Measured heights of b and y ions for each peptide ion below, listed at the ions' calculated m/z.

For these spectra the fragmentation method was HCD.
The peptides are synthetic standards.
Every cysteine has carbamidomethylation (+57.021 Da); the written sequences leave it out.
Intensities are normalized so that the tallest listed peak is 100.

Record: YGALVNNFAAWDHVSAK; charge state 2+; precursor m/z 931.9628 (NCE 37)
- <peak mz="1459.68" i="1.72"/> (b13)
- <peak mz="1458.71" i="2.49"/> (y13)
- <peak mz="1359.64" i="7.10"/> (y12)
- <peak mz="1245.60" i="5.24"/> (y11)
- <peak mz="1131.56" i="3.90"/> (y10)
- <peak mz="984.49" i="12.76"/> (y9)
- <peak mz="913.45" i="14.40"/> (y8)
- <peak mz="842.42" i="12.54"/> (y7)
- <peak mz="680.33" i="11.29"/> (y12²⁺)
- <peak mz="656.34" i="13.43"/> (y6)
- <peak mz="618.32" i="1.74"/> (b6)
- <peak mz="541.31" i="29.64"/> (y5)
- <peak mz="504.28" i="4.69"/> (b5)
- <peak mz="405.21" i="9.97"/> (b4)
- <peak mz="404.25" i="11.02"/> (y4)
- <peak mz="305.18" i="24.79"/> (y3)
- <peak mz="292.13" i="100.00"/> (b3)
- <peak mz="221.09" i="76.27"/> (b2)
- <peak mz="218.15" i="5.51"/> (y2)
- <peak mz="147.11" i="10.71"/> (y1)

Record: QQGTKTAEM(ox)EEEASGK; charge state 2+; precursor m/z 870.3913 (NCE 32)
- <peak mz="1483.66" i="31.67"/> (y14)
- <peak mz="1197.49" i="76.71"/> (y11)
- <peak mz="1096.45" i="30.69"/> (y10)
- <peak mz="896.37" i="23.05"/> (y8)
- <peak mz="742.33" i="24.10"/> (y14²⁺)
- <peak mz="620.29" i="31.05"/> (y6)
- <peak mz="491.25" i="51.71"/> (y5)
- <peak mz="362.20" i="87.60"/> (y4)
- <peak mz="291.17" i="100.00"/> (y3)
- <peak mz="257.12" i="33.64"/> (b2)
- <peak mz="204.13" i="72.75"/> (y2)
- <peak mz="147.11" i="28.03"/> (y1)

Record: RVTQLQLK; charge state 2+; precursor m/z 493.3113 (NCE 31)
- <peak mz="839.51" i="29.61"/> (b7)
- <peak mz="829.51" i="3.35"/> (y7)
- <peak mz="730.45" i="4.21"/> (y6)
- <peak mz="726.43" i="100.00"/> (b6)
- <peak mz="598.37" i="59.47"/> (b5)
- <peak mz="501.34" i="3.25"/> (y4)
- <peak mz="485.28" i="63.09"/> (b4)
- <peak mz="420.26" i="3.10"/> (b7²⁺)
- <peak mz="388.26" i="4.40"/> (y3)
- <peak mz="363.72" i="8.74"/> (b6²⁺)
- <peak mz="357.22" i="3.55"/> (b3)
- <peak mz="299.69" i="12.38"/> (b5²⁺)
- <peak mz="260.20" i="34.86"/> (y2)
- <peak mz="256.18" i="2.64"/> (b2)
- <peak mz="243.15" i="7.03"/> (b4²⁺)
- <peak mz="147.11" i="40.48"/> (y1)

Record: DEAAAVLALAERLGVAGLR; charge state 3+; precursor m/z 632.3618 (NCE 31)
- <peak mz="826.00" i="91.85"/> (y17²⁺)
- <peak mz="790.49" i="84.62"/> (y16²⁺)
- <peak mz="754.97" i="100.00"/> (y15²⁺)
- <peak mz="719.45" i="80.71"/> (y14²⁺)
- <peak mz="669.91" i="74.85"/> (y13²⁺)
- <peak mz="613.37" i="39.04"/> (y12²⁺)
- <peak mz="577.85" i="13.40"/> (y11²⁺)
- <peak mz="521.31" i="8.95"/> (y10²⁺)
- <peak mz="485.79" i="7.55"/> (y9²⁺)
- <peak mz="458.19" i="12.82"/> (b5)
- <peak mz="387.15" i="20.14"/> (b4)
- <peak mz="316.11" i="44.58"/> (b3)
- <peak mz="245.08" i="67.77"/> (b2)
- <peak mz="175.12" i="4.82"/> (y1)